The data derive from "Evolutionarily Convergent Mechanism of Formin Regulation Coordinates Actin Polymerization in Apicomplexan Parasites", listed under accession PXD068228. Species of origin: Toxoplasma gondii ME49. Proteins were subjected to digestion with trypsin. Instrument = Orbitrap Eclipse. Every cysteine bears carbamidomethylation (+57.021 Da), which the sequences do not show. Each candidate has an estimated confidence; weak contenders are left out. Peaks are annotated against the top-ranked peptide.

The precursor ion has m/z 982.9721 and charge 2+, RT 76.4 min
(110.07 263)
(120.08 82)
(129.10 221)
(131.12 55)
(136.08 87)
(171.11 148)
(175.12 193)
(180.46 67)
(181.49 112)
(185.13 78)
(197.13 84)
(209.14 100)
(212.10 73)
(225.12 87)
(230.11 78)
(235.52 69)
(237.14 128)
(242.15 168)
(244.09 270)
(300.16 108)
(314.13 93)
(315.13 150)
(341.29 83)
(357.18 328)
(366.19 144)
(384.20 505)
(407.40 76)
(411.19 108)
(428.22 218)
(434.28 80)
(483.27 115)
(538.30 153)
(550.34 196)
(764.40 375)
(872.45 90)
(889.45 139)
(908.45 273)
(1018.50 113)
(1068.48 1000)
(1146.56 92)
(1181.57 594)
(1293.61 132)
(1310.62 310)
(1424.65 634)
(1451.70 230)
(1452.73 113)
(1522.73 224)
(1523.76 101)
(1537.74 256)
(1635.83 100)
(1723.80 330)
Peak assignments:
- y1, 175.12
- y4, 538.30
- y6, 764.40
- y8, 908.45
- y9, 1068.48
- y10, 1181.57
- y11, 1310.62
- y12, 1424.65
- y13, 1537.74
- y15, 1723.80
- b2, 242.15
- b3, 357.18
- b4, 428.22
- b2-NH3, 225.12
- b4-NH3, 411.19
- internal-AL, 185.13
- internal-QD, 244.09
- internal-DAL, 300.16
- internal-QDA, 315.13
- imm Y, 136.08
Sequence: LQDALNEICGSPESIYR (0.99)
Modified residues: only the fixed ones | Theoretical neutral mass: 1963.9309 Da | Precursor error: -0.7 ppm | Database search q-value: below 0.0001 | From protein: Cysteine repeat modular protein A (TGRH88_069420, A0A7J6K144) | Residues: 496-512 | Species: Toxoplasma gondii | Order not fixed by the main ion series: L1-Q2, G10-S11, P12-E13, S14-Y16